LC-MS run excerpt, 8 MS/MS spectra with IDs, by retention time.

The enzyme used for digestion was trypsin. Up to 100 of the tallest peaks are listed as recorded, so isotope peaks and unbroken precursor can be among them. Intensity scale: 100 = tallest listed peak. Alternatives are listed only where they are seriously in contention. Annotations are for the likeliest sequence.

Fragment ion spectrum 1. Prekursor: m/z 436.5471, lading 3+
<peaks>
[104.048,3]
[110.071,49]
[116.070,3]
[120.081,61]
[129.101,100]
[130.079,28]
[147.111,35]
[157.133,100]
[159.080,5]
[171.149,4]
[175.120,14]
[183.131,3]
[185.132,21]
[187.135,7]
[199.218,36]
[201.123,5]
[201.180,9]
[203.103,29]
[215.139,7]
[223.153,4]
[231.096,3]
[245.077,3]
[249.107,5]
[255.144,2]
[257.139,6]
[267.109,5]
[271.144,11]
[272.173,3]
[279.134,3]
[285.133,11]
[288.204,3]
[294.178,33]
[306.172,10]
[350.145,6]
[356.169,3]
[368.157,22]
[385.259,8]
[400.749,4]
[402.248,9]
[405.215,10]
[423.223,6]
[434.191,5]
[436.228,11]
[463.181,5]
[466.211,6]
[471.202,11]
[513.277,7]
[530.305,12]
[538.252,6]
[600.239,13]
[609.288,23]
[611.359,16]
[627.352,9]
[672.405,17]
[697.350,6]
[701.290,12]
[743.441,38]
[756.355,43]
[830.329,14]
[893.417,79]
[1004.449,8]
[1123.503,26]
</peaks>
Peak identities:
y1 +K: 147.111
y2 +F: 294.178
y3 +E: 423.223
y4 +D: 538.252
y5 +A: 609.288
y6 +F: 756.355
y7 +H: 893.417
y9 +TE: 1123.503
b2 +AI: 185.132
y1-H2O: 129.101
y3-H2O: 405.215
y8-H2O: 1004.449
a2: 157.133
internal-TE-CO: 203.103
internal-IT: 215.139
internal-TE: 231.096
internal-DE: 245.077
internal-HF-CO: 257.139
internal-EH: 267.109
internal-HF: 285.133
internal-TEH-H2O: 350.145
internal-HFA: 356.169
internal-TEH: 368.157
internal-FADE: 463.181
immonium H: 110.071
immonium F: 120.081
First choice: AITEHFADEFK - 99%
Elemental formula: C60H86N14O19
Calculated monoisotopic mass: 1306.6194 Da
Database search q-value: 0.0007

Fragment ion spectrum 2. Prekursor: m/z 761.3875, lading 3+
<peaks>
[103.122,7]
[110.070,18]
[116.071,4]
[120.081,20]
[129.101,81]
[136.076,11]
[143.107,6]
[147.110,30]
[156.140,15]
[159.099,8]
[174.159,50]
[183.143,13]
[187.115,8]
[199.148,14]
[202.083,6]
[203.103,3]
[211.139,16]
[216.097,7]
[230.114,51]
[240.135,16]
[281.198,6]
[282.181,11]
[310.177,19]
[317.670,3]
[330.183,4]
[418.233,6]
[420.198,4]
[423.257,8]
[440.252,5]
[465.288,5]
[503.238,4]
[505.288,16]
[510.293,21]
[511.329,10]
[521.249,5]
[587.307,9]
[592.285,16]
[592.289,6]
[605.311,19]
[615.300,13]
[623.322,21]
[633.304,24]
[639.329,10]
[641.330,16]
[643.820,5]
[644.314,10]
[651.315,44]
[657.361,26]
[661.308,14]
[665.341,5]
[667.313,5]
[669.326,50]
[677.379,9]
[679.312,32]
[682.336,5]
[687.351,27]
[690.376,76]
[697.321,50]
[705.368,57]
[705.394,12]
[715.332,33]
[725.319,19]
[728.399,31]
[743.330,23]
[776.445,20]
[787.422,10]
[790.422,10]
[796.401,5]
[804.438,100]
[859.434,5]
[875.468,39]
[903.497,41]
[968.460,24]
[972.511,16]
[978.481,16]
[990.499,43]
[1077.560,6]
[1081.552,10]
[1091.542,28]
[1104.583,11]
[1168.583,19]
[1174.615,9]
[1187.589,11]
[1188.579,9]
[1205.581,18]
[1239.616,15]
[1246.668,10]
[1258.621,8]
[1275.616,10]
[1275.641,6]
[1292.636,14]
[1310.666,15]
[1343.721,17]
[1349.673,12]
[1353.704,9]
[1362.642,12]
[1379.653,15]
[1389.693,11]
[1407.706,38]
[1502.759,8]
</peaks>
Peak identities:
y1 +K: 147.110
y2 +Y: 310.177
y3 +L: 423.257
y4 +S: 510.293
y5 +F: 657.361
y6 +A: 728.399
y7 +F: 875.468
y8 +D: 990.499
y9 +T: 1091.542
y10 +N: 1205.581
y12 +SS: 1379.653
b3 +LPA: 282.181
b6++ +HNT: 317.670
b7 +A: 705.368
b8 +V: 804.438
b9 +V: 903.497
b11 +SS: 1077.560
b14 +NTD: 1407.706
y1-H2O: 129.101
y10-H2O: 1187.589
y12-NH3: 1362.642
b7-H2O: 687.351
b8-NH3: 787.422
b12-H2O++: 587.307
b13-NH3: 1275.641
b14-H2O: 1389.693
b19-NH3++: 978.481
a8: 776.445
internal-PAHN: 420.198
internal-PAHNT: 521.249
internal-PAHNTA: 592.285
immonium H: 110.070
immonium F: 120.081
immonium Y: 136.076
First choice: LPAHNTAVVSSNTDFAFSLYK - 99%
Elemental formula: C104H156N26O32
Calculated monoisotopic mass: 2281.1379 Da
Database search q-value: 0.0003

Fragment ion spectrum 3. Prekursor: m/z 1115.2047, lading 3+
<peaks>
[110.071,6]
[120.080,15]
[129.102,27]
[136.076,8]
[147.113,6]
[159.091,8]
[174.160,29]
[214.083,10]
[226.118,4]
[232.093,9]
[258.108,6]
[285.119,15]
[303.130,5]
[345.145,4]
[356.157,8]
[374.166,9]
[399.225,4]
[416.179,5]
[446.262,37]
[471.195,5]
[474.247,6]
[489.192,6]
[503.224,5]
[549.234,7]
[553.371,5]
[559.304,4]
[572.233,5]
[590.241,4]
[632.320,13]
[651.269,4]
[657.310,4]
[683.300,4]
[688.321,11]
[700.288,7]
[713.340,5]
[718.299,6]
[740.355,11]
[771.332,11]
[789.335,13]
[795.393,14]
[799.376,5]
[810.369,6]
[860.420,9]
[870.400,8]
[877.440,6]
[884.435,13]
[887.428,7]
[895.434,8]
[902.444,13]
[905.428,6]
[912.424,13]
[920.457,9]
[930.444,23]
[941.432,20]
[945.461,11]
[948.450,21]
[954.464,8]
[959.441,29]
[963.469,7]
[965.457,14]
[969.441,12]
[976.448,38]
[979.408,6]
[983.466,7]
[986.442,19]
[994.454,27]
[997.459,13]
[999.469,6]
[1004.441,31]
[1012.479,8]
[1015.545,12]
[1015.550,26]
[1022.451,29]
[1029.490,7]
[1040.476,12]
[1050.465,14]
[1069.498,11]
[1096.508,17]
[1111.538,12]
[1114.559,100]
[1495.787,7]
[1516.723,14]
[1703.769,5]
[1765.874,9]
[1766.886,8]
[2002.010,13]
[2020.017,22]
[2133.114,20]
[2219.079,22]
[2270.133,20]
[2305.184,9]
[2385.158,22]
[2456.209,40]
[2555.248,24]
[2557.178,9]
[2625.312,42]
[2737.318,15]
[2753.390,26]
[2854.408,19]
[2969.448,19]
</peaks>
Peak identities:
y1 +K: 147.113
y4 +PTT: 446.262
y6 +GE: 632.320
y7 +Y: 795.393
y10 +TSQ: 1111.538
y13 +ELY: 1516.723
y16++ +YHL: 965.457
y17++ +Q: 1029.490
y19 +IV: 2270.133
y20 +D: 2385.158
y21 +A: 2456.209
y22 +V: 2555.248
b3 +SGS: 232.093
b4 +A: 303.130
b5 +A: 374.166
b6 +D: 489.192
b7 +T: 590.241
b8 +Q: 718.299
b9 +A: 789.335
b11 +VA: 959.441
y1-H2O: 129.102
y8-H2O: 905.428
y24-NH3: 2737.318
b3-H2O: 214.083
b4-H2O: 285.119
b5-H2O: 356.157
b7-H2O: 572.233
b8-H2O: 700.288
b9-H2O: 771.332
b10-H2O: 870.400
b11-H2O: 941.432
internal-AAD: 258.108
internal-VADI: 399.225
internal-ADTQ: 416.179
immonium H: 110.071
immonium Y: 136.076
First choice: SGSAADTQAVADIVQYHLELYTSQYGEPTTK - 99%
Elemental formula: C146H223N37O53
Calculated monoisotopic mass: 3342.5892 Da
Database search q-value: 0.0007

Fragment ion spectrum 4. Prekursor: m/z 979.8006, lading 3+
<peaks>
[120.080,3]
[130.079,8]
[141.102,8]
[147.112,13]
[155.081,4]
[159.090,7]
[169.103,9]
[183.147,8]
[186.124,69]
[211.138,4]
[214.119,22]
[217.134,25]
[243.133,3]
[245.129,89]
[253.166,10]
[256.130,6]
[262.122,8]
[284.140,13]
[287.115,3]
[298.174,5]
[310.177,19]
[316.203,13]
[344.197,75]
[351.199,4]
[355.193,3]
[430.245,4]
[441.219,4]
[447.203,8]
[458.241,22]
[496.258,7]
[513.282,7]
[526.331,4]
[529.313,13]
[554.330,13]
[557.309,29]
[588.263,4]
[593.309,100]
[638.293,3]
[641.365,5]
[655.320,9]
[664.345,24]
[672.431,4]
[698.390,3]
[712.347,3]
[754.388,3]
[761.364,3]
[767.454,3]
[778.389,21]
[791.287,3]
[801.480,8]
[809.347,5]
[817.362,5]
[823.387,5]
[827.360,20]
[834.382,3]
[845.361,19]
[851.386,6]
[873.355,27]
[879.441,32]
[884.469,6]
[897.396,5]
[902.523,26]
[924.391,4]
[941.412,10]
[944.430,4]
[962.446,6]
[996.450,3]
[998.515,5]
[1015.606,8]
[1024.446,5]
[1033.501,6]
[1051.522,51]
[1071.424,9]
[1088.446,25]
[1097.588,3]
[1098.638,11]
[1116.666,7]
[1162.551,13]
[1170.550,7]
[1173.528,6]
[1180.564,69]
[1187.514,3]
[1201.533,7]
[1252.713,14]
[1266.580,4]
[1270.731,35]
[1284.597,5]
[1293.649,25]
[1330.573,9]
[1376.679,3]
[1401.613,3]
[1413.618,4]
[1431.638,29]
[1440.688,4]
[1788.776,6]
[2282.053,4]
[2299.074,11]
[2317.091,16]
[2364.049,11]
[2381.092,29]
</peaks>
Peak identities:
y1 +K: 147.112
y2 +Y: 310.177
y3 +W: 496.258
y4 +P: 593.309
y5 +A: 664.345
y6 +N: 778.389
y7 +T: 879.441
y9 +AT: 1051.522
y10 +E: 1180.564
y11 +I: 1293.649
y12 +M(ox): 1440.688
y21: 2381.092
b2 +NV: 214.119
b4 +PF: 458.241
b5 +V: 557.309
b7 +PI: 767.454
b10 +SGW: 1097.588
y6-NH3: 761.364
y10-H2O: 1162.551
y12-CH4SO: 1376.679
y21-CH4SO: 2317.091
y21-NH3: 2364.049
b4-NH3: 441.219
a2: 186.124
a4: 430.245
a5: 529.313
internal-PF-CO: 217.134
internal-IE: 243.133
internal-PF: 245.129
internal-PW: 284.140
internal-PIS: 298.174
internal-VPF: 344.197
internal-PWY: 447.203
internal-PFVPIS: 641.365
internal-PISGWN: 655.320
immonium F: 120.080
immonium W: 159.090
First choice: NVPFVPISGWNGDNM(ox)IEATTNAPWYK - 99%
Elemental formula: C134H193N33O40S
Calculated monoisotopic mass: 2936.3803 Da
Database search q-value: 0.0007

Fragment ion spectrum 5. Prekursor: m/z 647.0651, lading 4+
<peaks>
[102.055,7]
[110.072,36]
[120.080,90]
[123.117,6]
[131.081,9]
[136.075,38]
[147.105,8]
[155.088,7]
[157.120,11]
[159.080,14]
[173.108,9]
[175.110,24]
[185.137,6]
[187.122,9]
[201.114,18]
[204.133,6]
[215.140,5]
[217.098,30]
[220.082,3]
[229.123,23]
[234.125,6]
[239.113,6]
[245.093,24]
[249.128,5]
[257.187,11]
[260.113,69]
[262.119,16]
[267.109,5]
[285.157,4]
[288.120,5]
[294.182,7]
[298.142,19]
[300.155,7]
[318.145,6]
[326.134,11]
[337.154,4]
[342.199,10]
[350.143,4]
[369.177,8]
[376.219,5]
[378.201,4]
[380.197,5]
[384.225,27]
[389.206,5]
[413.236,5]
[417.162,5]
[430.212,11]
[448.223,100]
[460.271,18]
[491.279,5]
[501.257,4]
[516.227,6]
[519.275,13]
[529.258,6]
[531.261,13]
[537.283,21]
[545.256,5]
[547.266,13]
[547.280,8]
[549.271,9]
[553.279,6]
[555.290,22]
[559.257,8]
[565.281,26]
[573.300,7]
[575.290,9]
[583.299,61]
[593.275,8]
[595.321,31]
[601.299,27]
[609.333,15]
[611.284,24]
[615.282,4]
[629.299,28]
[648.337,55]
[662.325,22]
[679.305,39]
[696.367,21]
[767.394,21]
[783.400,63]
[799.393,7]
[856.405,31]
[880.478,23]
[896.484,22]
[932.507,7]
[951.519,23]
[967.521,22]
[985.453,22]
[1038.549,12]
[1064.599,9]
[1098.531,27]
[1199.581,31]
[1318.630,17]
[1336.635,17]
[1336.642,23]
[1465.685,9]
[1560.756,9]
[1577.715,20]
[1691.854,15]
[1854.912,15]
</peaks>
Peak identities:
y3 +WVR: 460.271
y4 +D: 575.290
y5 +S: 662.325
y6 +H: 799.393
y7 +G: 856.405
y8 +E: 985.453
y9 +L: 1098.531
y10 +T: 1199.581
y11 +H: 1336.642
y12 +E: 1465.685
y14 +LL: 1691.854
y15 +Y: 1854.912
b2 +FN: 262.119
b5 +PEA: 559.257
y11-H2O: 1318.630
y13-H2O: 1560.756
b2-NH3: 245.093
a2: 234.125
internal-PEA: 298.142
internal-LEG: 300.155
internal-PEAA: 369.177
internal-TYL: 378.201
immonium E: 102.055
immonium H: 110.072
immonium F: 120.080
immonium Y: 136.075
First choice: FNPEAATYLLEHTLEGHSDWVR - 99%
Elemental formula: C117H169N31O36
Calculated monoisotopic mass: 2584.2347 Da
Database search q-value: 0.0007
Probable second peptide in the scan: SAEEVASDIAALSSYGTIR (3+, m/z 647.32): b3 288.120, b4 417.162, b5 516.227, y5 609.333, y6 696.367, y7 783.400, y8 896.484, y9 967.521

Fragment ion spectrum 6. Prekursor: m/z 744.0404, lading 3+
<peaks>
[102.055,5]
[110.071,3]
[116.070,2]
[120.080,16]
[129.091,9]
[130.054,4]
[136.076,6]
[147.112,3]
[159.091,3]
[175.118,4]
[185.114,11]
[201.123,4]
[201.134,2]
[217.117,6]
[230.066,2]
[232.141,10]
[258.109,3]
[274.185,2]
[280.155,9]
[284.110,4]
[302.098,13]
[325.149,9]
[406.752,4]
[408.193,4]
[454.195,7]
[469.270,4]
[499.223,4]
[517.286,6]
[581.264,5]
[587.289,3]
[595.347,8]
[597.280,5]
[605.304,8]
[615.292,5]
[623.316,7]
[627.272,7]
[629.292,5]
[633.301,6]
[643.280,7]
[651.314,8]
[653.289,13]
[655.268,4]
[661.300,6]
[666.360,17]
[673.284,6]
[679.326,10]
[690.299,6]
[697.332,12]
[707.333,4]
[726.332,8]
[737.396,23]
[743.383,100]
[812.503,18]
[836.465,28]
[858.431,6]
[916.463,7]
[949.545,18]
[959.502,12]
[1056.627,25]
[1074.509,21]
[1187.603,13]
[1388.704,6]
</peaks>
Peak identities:
y1 +R: 175.118
y6: 666.360
y7 +A: 737.396
y8 +V: 836.465
y9 +I: 949.545
b3 +(pyro)-QNV: 325.149
b4 +E: 454.195
b6 +QA: 653.289
internal-EAG: 258.109
immonium E: 102.055
immonium F: 120.080
First choice: (pyro)-QNVEQASEAGANVIVAGTSVFR - 90%
Elemental formula: C95H152N28O34
Calculated monoisotopic mass: 2229.1026 Da
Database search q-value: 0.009

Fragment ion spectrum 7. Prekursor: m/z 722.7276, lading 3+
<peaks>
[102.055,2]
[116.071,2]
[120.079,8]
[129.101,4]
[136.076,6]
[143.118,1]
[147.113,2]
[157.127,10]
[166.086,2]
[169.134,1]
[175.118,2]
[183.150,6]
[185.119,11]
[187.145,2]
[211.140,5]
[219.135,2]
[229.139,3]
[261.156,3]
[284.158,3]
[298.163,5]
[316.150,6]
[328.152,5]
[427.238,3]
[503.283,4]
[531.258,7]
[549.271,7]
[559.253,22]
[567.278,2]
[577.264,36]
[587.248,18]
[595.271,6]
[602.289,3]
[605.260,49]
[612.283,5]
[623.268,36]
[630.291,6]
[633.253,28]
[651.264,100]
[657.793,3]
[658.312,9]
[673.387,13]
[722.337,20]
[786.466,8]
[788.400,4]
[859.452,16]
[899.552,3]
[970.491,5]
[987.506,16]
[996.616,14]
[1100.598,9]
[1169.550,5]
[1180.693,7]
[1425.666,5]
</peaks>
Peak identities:
y1 +K: 147.113
y2 +N: 261.156
y4 +LE: 503.283
y6 +GI: 673.387
y7 +I: 786.466
y8 +L: 899.552
y9 +P: 996.616
y11 +PS: 1180.693
y1-H2O: 129.101
immonium E: 102.055
First choice: AILEMTPETPSPLIGILENK - 90%
Elemental formula: C97H164N22O31S
Calculated monoisotopic mass: 2165.1654 Da
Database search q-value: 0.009

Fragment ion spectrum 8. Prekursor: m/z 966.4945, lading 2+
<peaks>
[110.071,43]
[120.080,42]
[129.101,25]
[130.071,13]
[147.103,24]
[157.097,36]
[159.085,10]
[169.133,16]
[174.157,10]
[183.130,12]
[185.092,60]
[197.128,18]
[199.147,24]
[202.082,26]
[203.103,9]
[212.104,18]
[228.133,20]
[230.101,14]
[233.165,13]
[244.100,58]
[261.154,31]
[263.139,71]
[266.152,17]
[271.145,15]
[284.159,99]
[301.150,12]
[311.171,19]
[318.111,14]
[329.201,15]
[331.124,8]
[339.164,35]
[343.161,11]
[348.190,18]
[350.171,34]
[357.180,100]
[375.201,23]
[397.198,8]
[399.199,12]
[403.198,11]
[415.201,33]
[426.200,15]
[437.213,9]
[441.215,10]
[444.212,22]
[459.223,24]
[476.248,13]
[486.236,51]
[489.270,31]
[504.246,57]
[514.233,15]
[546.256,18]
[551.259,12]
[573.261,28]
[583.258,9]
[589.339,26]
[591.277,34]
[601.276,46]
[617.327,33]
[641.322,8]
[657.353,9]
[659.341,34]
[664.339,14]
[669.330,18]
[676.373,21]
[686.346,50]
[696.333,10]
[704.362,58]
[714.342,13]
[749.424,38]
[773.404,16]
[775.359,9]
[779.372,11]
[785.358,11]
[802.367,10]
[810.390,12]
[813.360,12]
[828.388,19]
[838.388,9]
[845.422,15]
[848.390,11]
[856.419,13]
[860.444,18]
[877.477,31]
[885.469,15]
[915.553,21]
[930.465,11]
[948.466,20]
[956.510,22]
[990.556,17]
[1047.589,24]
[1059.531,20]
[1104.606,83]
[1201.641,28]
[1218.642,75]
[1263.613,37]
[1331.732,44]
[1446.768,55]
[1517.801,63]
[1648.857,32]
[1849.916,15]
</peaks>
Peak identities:
y4: 489.270
y6 +FL: 749.424
y7 +Q: 877.477
y8 +L: 990.556
y9 +G: 1047.589
y10 +G: 1104.606
y11 +N: 1218.642
y12 +L: 1331.732
y13 +D: 1446.768
y14 +A: 1517.801
y15 +M: 1648.857
b2 +SP: 185.092
b3 +V: 284.159
b4 +M: 415.201
b5 +A: 486.236
b6 +D: 601.276
b7 +L: 714.342
b8 +N: 828.388
y7-NH3: 860.444
y11-NH3: 1201.641
y12-H2O++: 657.353
b3-H2O: 266.152
b4-H2O: 397.198
b6-H2O: 583.258
b7-H2O: 696.333
b8-H2O: 810.390
a2: 157.097
internal-GGL: 228.133
internal-MAD: 318.111
internal-DLN: 343.161
internal-FLN: 375.201
internal-PVMAD: 514.233
immonium F: 120.080
First choice: SPVMADLNGGLQFLNDLK - 99%
Elemental formula: C85H138N22O27S
Calculated monoisotopic mass: 1930.9822 Da
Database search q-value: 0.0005